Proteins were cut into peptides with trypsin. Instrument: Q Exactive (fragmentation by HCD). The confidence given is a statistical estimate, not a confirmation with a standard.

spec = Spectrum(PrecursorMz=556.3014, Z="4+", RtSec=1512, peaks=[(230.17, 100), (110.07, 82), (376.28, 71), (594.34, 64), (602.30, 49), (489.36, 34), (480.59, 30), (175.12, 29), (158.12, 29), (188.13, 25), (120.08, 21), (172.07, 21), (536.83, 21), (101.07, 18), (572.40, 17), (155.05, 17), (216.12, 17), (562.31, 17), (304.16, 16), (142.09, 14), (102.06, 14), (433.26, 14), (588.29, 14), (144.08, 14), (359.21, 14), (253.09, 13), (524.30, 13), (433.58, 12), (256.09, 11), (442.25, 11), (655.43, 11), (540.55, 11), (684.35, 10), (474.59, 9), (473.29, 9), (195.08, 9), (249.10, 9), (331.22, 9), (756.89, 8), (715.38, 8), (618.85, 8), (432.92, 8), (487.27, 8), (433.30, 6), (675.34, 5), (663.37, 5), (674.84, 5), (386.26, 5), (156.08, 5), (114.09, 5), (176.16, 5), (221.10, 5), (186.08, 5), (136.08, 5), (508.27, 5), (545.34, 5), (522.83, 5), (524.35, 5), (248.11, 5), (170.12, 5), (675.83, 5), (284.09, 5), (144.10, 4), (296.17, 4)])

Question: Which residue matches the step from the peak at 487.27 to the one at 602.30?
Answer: Subtraction gives 115.03, which matches the residue mass of aspartate (D) (115.03).

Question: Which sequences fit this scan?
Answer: (tmt)-EQDIK(tmt)DHDM(ox)M(ox)LK(tmt), probability 99%

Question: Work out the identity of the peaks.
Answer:
376.28 → y1
489.36 → y2
359.21 → b1
487.27 → b2
602.30 → b3
715.38 → b4
536.83 → b5(2+)
594.34 → b6(2+)
442.25 → b7(3+)
480.59 → b8(3+)
572.40 → y3-CH4SO
331.22 → a1
101.07 → imm(Q)
102.06 → imm(E)
110.07 → imm(H)
230.17 → tag ion